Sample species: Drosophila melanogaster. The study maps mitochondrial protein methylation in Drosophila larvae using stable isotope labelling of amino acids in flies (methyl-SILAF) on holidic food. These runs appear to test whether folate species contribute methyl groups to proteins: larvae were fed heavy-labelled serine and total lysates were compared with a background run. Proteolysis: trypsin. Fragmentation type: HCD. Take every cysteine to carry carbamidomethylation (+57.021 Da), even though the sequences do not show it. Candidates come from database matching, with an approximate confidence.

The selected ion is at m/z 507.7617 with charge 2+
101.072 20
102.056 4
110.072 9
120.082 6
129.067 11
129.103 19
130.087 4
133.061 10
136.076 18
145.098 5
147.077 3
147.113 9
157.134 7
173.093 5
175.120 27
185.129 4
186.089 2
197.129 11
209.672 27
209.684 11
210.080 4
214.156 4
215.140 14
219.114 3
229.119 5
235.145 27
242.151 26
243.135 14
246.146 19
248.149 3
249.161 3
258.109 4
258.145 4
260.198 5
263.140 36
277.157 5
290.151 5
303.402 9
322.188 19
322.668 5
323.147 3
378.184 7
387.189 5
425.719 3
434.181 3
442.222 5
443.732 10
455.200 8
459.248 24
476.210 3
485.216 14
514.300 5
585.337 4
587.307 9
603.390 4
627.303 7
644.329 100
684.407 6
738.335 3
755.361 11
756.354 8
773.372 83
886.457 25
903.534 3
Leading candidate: GALEGQHFR (very strong, 99%)
Precursor mass error: +4.5 ppm | Precursor neutral mass: 1013.509 Da | Residues whose order the peaks leave open: G1-A2
Peaks accounted for:
101.072 20 a2+
102.056 4 E immonium
110.072 9 H immonium
120.082 6 F immonium
129.067 11 b2+
129.103 19 none
130.087 4 none
133.061 10 none
136.076 18 none
145.098 5 none
147.077 3 none
147.113 9 none
157.134 7 int. AL-CO
173.093 5 none
175.120 27 y1+
185.129 4 int. AL
186.089 2 int. GQ
197.129 11 none
209.672 27 none
209.684 11 none
210.080 4 none
214.156 4 a3+
215.140 14 int. LE-CO
219.114 3 none
229.119 5 none
235.145 27 none
242.151 26 b3+
243.135 14 int. LE
246.146 19 none
248.149 3 none
249.161 3 none
258.109 4 none
258.145 4 none
260.198 5 none
263.140 36 none
277.157 5 none
290.151 5 none
303.402 9 none
322.188 19 y2+
322.668 5 y5++
323.147 3 int. GQH
378.184 7 y6-H2O++
387.189 5 y6++
425.719 3 none
434.181 3 none
442.222 5 y3-NH3+
443.732 10 y7++
455.200 8 none
459.248 24 y3+
476.210 3 none
485.216 14 none
514.300 5 none
585.337 4 none
587.307 9 y4+
603.390 4 none
627.303 7 y5-NH3+
644.329 100 y5+
684.407 6 none
738.335 3 none
755.361 11 y6-H2O+
756.354 8 none
773.372 83 y6+
886.457 25 y7+
903.534 3 none